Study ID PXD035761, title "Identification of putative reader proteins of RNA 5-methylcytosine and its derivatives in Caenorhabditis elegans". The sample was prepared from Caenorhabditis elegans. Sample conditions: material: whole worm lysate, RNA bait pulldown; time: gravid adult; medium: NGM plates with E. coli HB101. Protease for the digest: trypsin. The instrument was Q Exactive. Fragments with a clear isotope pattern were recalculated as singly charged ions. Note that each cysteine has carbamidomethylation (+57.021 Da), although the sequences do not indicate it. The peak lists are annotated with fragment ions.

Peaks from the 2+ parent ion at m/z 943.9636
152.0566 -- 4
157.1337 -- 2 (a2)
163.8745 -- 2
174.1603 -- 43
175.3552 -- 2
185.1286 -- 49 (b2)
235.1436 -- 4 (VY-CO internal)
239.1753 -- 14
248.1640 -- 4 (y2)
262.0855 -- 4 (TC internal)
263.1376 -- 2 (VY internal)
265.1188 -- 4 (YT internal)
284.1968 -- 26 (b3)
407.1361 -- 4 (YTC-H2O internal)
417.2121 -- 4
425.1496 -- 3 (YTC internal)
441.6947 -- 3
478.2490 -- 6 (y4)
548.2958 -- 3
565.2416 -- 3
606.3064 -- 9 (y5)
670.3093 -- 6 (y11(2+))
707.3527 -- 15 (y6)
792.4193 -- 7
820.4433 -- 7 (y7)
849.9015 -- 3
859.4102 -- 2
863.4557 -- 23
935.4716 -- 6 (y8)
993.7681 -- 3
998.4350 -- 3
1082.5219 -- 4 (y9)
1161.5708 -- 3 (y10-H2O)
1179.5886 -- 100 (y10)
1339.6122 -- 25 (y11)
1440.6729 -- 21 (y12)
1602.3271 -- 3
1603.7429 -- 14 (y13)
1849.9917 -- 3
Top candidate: IAVYTCPFDLTQTETK, probability 0.99
Modifications: only the fixed ones | Mass error: -0.3 ppm | Cleavages seen: 12 of 15 | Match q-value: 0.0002 | Observed mass: 1885.913 Da | Order not shown by the fragments: I1-A2, T13-E14, T15-K16